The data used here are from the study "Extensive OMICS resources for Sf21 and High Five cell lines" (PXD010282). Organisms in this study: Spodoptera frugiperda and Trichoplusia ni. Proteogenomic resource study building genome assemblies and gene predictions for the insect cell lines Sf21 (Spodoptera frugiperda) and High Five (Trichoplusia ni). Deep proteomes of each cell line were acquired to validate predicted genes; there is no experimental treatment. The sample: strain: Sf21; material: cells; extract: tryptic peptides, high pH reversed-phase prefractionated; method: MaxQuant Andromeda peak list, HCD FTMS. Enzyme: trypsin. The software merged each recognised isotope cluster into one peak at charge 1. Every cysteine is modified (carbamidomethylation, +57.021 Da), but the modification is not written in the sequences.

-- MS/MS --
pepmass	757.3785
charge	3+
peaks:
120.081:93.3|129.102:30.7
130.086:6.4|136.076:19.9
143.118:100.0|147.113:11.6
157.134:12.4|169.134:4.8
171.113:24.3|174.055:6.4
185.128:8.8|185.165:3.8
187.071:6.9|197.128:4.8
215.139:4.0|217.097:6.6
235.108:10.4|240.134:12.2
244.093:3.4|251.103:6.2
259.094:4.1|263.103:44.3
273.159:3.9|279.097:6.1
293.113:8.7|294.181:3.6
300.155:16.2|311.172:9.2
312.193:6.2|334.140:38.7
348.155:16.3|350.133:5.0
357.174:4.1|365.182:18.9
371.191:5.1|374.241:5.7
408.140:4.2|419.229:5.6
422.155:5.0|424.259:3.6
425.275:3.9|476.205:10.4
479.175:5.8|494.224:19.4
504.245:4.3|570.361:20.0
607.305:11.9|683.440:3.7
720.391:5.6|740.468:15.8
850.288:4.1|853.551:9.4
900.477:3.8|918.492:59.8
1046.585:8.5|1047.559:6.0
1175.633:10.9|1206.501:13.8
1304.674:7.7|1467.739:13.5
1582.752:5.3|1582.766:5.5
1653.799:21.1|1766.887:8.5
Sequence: GIFDAIADYEEKPTLIEW[+31.9898]K [fairly high, 90%]
PTMs: dioxidation on W18 | Elemental formula: C105H156N22O34 | Intensity explained: 82% | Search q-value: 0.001 | Measured neutral mass: 2269.114 Da | Order taken from the database: G1-I2, F3-A5, P13-T14
Peak annotations:
147.113,y1
365.182,y2
494.224,y3
607.305,y4
720.391,y5
918.492,y7
1046.585,y8
1175.633,y9
1304.674,y10
1467.739,y11
1582.766,y12
1653.799,y13
1766.887,y14
171.113,b2
504.245,b5
129.102,y1-H2O
130.086,y1-NH3
348.155,y2-NH3
900.477,y7-H2O
143.118,a2
157.134,int. AI-CO
185.128,int. AI
187.071,int. DA
197.128,int. TL-H2O
215.139,int. TL
235.108,int. FD-CO
251.103,int. DY-CO
259.094,int. EE
263.103,int. FD
279.097,int. DY
293.113,int. YE
294.181,int. PTL-H2O
300.155,int. DAI
312.193,int. PTL
334.140,int. FDA
350.133,int. ADY
371.191,int. DAIA
408.140,int. DYE
422.155,int. YEE
425.275,int. PTLI
479.175,int. ADYE
120.081,Imm-F
136.076,Imm-Y